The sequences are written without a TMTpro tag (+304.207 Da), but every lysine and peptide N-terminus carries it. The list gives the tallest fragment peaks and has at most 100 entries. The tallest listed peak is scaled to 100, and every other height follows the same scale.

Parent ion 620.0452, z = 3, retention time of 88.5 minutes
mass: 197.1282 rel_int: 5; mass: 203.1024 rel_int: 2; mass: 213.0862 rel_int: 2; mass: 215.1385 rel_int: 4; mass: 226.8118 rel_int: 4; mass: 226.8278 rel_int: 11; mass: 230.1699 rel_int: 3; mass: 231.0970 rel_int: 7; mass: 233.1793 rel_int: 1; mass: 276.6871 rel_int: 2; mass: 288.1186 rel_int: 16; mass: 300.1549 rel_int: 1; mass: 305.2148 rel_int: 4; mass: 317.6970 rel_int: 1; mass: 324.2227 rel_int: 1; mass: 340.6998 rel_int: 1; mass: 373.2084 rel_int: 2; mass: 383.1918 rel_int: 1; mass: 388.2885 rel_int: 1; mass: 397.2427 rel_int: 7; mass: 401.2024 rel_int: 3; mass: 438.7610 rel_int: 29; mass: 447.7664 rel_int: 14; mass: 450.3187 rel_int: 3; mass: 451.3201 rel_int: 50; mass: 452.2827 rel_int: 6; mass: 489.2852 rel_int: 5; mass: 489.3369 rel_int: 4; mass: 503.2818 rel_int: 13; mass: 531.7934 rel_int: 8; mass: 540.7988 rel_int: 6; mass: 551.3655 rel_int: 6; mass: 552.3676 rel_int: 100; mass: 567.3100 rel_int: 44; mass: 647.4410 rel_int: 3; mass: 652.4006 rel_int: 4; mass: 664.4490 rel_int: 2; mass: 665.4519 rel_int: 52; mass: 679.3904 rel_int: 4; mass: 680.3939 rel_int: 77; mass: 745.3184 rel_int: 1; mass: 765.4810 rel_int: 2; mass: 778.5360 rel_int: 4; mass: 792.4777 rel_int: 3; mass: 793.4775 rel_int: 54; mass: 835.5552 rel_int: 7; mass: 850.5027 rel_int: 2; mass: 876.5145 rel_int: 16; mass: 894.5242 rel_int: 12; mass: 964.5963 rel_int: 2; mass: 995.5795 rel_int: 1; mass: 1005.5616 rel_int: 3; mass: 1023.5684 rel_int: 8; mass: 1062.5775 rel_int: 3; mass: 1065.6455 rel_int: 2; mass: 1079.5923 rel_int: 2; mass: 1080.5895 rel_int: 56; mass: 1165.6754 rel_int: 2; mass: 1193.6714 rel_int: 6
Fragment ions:
  552.3676 y2
  680.3939 b3
  1080.5895 b7
  793.4775 b4
  665.4519 y3
  451.3201 y1
  567.3100 b2
  876.5145 b5-18
  288.1186 internal-TEG
  894.5242 b5
  1023.5684 b6
  835.5552 y5
  231.0970 internal-TE
  1193.6714 b8
  452.2827 b1
  197.1282 internal-LT-18
  652.4006 a3
  215.1385 internal-LT
  305.2148 whole tag
  778.5360 y4
  1005.5616 b6-18
  401.2024 internal-LTEG
  647.4410 y3-18
  1062.5775 b7-18
  276.6871 y2^2
  964.5963 y6
  765.4810 a4
  1165.6754 a8
  213.0862 internal-TE-18
  203.1024 internal-TE-28
  1065.6455 y7
  324.2227 y3-18^2
  300.1549 internal-EGI
  995.5795 a6
First choice: FDILTEGIITK (firm, 99%)
Mods: only the fixed ones | Chemical formula: C74[13C]14H146N14[15N]4O24 | Mass error: +1.6 ppm | Share of listed intensity explained: 81% | From protein: 2-methylcitrate dehydratase (Bd2500, Q6MKA6) | Organism: Bdellovibrio bacteriovorus | Precursor neutral mass: 1857.114 Da | Order taken from the database: none

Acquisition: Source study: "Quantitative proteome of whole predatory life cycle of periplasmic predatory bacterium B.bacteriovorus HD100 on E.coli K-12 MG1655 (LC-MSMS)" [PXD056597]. This one is from Bdellovibrio bacteriovorus HD100. Experimental condition: strain: HD100 and K-12 MG1655; material: cell pellet; genotype: wild type; medium: Ca/HEPES buffer. Enzyme used for proteolysis: trypsin. The experiment used Orbitrap Fusion Lumos as its mass spectrometer.